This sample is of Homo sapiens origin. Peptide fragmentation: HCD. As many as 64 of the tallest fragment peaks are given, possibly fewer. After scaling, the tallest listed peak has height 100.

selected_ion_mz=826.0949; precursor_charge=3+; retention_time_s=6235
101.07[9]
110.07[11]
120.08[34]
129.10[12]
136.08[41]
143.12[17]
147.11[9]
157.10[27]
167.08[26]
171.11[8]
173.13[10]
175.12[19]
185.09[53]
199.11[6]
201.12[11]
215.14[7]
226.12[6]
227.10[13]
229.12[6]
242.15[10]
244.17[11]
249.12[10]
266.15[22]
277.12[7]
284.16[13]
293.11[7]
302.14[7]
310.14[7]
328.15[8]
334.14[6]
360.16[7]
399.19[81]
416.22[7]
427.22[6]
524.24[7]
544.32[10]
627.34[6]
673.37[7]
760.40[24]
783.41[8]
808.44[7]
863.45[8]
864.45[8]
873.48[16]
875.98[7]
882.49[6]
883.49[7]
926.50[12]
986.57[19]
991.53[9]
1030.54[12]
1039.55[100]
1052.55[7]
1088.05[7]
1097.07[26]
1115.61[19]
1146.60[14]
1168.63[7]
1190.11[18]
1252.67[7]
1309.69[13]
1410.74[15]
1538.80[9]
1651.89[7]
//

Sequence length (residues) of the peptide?
22 amino acid residues.

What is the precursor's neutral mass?
First m/z − 1.00728, then × 3: 2475.263 Da.

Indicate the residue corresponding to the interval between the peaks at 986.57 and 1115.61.
The distance between the peaks is 129.04, which fits the residue mass of glutamate (E), 129.04.

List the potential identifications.
1. PSVDPETVLQTGHELLSELQQR - 0.99

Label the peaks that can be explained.
imm(Q) at 101.07; imm(H) at 110.07; a2 at 157.10; b2-H2O at 167.08; int(TV-CO) at 173.13; y1 at 175.12; b2 at 185.09; int(PE-CO) at 199.11; int(TV) at 201.12; int(PE) at 227.10; int(LQ) at 242.15; b3-H2O at 266.15; b3 at 284.16; int(SVD) at 302.14; int(PET-H2O) at 310.14; int(PET) at 328.15; b4 at 399.19; int(PETV) at 427.22; y4 at 544.32; y5 at 673.37; y6 at 760.40; y7 at 873.48; y15 2+ at 875.98; y16 2+ at 926.50; y8 at 986.57; y18-H2O 2+ at 1030.54; y18 2+ at 1039.55; y19-H2O 2+ at 1088.05; y19 2+ at 1097.07; y9 at 1115.61; y20 2+ at 1146.60; y21 2+ at 1190.11; y10 at 1252.67; y11 at 1309.69; y12 at 1410.74; y13 at 1538.80; y14 at 1651.89

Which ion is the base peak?
m/z 1039.55 is identified as y18 2+, representing the last 18 residues (PETVLQTGHELLSELQQR), charge 2+.

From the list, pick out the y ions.
y1, y4, y5, y6, y7, y8, y9, y10, y11, y12, y13, y14, y15, y16, y18, y19, y20 and y21.

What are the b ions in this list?
b2, b3 and b4.